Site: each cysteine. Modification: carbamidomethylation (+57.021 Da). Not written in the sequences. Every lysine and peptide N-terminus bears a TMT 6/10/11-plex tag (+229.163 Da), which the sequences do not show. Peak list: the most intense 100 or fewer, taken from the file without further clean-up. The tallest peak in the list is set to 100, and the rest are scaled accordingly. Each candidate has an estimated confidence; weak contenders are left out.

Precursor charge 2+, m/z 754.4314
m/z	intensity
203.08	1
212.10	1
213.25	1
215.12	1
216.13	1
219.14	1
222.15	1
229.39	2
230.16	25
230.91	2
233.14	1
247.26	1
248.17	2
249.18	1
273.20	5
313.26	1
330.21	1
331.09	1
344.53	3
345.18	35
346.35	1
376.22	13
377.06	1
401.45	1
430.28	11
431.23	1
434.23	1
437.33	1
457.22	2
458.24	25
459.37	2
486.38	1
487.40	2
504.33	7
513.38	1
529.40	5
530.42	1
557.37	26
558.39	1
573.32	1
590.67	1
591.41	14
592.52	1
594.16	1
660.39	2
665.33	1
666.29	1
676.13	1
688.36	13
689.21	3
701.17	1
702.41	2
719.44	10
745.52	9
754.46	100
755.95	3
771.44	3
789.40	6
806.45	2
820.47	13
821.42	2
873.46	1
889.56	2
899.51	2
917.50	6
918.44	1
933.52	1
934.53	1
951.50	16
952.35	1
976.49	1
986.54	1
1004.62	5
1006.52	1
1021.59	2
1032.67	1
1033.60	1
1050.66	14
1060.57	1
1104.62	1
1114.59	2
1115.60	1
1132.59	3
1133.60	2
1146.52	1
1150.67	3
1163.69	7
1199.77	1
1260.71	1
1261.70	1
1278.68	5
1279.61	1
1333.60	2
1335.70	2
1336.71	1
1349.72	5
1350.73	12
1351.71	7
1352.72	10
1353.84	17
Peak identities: 376.22 -> y1, 504.33 -> y2, 591.41 -> y3, 719.44 -> y4, 820.47 -> y5, 951.50 -> y6, 1050.66 -> y7, 1163.69 -> y8, 345.18 -> b1, 458.24 -> b2, 557.37 -> b3, 688.36 -> b4, 789.40 -> b5, 917.50 -> b6, 1004.62 -> b7, 1132.59 -> b8, 486.38 -> y2-H2O, 487.40 -> y2-NH3, 702.41 -> y4-NH3, 933.52 -> y6-H2O, 934.53 -> y6-NH3, 771.44 -> b5-H2O, 899.51 -> b6-H2O, 986.54 -> b7-H2O, 1114.59 -> b8-H2O, 430.28 -> a2, 529.40 -> a3, 660.39 -> a4, 889.56 -> a6, 976.49 -> a7, 1104.62 -> a8, 745.52 -> parent-H2O^2, 377.06 -> y1 isotope, 459.37 -> b2 isotope, 558.39 -> b3 isotope, 592.52 -> y3 isotope, 689.21 -> b4 isotope, 821.42 -> y5 isotope, 918.44 -> b6 isotope, 952.35 -> y6 isotope, 1133.60 -> b8 isotope
First choice: DIVMTQSQK (confidence 99%)
Modifications: only the fixed ones
Chemical formula: C59[13C]8H116N14[15N]2O20S
Calculated mass: 1506.8482 Da
Mass error: +0.1 ppm
Cleavages seen: 8 of 8
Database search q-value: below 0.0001
Residues the ladder does not order: none

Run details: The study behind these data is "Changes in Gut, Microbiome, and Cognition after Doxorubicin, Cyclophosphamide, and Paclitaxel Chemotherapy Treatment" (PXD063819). The sample under study is from Mus musculus. The protease used was trypsin. Instrument: Orbitrap Eclipse. Expect fragment mass errors of up to 0.5 m/z.